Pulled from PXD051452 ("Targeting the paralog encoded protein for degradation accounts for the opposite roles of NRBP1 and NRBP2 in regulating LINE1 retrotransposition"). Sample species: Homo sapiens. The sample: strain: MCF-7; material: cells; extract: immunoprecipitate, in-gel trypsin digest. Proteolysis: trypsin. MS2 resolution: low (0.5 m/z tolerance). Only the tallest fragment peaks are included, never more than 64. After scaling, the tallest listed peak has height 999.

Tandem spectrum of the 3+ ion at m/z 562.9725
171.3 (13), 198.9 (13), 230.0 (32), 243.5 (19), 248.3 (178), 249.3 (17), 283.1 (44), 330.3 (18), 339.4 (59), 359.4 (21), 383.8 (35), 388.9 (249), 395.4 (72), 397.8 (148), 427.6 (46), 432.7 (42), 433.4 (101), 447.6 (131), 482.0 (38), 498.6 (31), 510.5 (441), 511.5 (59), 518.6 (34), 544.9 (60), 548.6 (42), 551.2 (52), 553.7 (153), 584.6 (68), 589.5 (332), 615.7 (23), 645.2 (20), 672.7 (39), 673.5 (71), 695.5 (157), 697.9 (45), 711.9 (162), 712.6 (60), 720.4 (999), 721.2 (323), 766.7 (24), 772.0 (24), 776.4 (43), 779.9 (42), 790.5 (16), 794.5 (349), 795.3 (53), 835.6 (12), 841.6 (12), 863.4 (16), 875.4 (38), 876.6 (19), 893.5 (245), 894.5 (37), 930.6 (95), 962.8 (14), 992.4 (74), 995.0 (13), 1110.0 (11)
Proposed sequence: [Delta:H(2)C(2)]-RIVDGKVVSETNDTK
Reliability: fairly high, 85%
Competing matches: none found
Precursor error: +0.5 ppm | Explained intensity: 65% | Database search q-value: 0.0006 | Species: Homo sapiens
What each peak is: 248.3 [y2], 388.9 [b7-H2O^2 or y7-H2O^2], 395.4 [b3], 397.8 [y7^2 or b7^2], 447.6 [b8^2 or y8^2], 510.5 [b4], 511.5 [b4 13C], 589.5 [y11^2], 695.5 [b6], 711.9 [b13-H2O^2 or b13-NH3^2], 720.4 [b13^2], 794.5 [y7 or b7], 893.5 [y8], 894.5 [y8 13C], 992.4 [y9]